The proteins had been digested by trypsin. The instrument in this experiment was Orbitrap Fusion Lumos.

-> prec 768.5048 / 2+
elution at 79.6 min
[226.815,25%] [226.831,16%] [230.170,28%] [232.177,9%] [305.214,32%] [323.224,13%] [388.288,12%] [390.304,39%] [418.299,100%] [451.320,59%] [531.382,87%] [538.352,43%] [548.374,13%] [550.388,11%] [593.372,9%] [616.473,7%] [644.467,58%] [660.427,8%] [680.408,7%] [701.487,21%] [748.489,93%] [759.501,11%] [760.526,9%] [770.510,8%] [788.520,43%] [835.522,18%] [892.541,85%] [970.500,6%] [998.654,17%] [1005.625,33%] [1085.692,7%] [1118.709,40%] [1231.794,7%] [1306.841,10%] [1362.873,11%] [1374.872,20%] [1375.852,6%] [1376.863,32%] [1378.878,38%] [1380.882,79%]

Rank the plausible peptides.
(tmtpro)-ILIGSPLSK(tmtpro)
Certainty: 99%

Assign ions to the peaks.
305.214	intact tag
390.304	a1
418.299	b1
451.320	y1
531.382	b2
538.352	y2
616.473	a3
644.467	b3
701.487	b4
748.489	y4
759.501	p-H2O++
760.526	a5
770.510	b5-H2O
788.520	b5
835.522	y5
892.541	y6
998.654	b7
1005.625	y7
1085.692	b8
1118.709	y8

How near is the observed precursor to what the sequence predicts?
Computed m/z 768.5045, giving +0.4 ppm error.

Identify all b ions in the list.
b1, b2, b3, b4, b5, b7 and b8.

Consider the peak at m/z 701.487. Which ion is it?
The ion at m/z 701.487 is b4, corresponding to the first 4 residues (ILIG), charge 1+.